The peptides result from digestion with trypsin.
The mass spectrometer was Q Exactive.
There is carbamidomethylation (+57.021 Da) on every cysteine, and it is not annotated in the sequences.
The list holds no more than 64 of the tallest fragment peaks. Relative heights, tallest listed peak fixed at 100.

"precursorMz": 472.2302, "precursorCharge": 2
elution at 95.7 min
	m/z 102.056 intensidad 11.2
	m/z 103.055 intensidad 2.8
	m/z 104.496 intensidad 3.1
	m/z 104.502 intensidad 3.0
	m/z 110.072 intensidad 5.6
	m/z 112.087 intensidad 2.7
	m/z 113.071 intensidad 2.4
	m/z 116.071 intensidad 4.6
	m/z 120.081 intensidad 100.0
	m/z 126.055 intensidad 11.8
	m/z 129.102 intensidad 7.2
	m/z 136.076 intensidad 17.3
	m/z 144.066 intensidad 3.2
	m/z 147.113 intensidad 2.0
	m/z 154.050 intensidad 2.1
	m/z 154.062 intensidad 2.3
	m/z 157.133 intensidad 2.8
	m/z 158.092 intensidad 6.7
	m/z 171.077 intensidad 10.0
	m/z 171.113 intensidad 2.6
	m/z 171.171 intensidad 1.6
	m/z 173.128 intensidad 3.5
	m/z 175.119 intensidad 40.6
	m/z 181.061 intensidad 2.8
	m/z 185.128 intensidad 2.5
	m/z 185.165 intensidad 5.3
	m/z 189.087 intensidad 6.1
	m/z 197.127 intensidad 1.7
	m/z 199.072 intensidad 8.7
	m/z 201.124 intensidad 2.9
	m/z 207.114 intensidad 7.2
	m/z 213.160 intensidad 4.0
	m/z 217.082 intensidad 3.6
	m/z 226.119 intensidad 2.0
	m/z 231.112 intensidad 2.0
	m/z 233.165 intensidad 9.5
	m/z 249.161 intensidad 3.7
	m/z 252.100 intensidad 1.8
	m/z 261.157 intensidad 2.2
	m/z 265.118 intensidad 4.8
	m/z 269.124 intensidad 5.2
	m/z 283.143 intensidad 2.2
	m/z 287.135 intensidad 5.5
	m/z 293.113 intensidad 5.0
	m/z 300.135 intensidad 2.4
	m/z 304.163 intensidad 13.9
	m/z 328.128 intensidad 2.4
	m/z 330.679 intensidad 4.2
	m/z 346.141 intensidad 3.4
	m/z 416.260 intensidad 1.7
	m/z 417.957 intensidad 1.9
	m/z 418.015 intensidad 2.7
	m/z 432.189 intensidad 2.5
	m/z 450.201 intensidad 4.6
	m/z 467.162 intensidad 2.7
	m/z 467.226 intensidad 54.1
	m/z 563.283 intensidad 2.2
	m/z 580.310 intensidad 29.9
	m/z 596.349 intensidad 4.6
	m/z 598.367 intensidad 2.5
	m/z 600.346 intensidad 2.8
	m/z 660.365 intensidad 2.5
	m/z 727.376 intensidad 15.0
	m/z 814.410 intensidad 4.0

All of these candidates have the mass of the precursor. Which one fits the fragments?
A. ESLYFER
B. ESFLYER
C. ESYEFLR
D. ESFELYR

Answer: B
Number of matched b and y ions: 5 for A, 7 for B, 4 for C and 5 for D.

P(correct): 0.99
Labelled peaks:
a1 102.056
immonium R-NH3 112.087
immonium F 120.081
immonium Y 136.076
y1-NH3 158.092
y1 175.119
a2 189.087
b2-H2O 199.072
b2 217.082
internal FL-CO 233.165
internal FL 261.157
internal YE-CO 265.118
y2-NH3 287.135
internal YE 293.113
y2 304.163
b3-H2O 346.141
y3-NH3 450.201
y3 467.226
y4-NH3 563.283
y4 580.310
y5 727.376
y6 814.410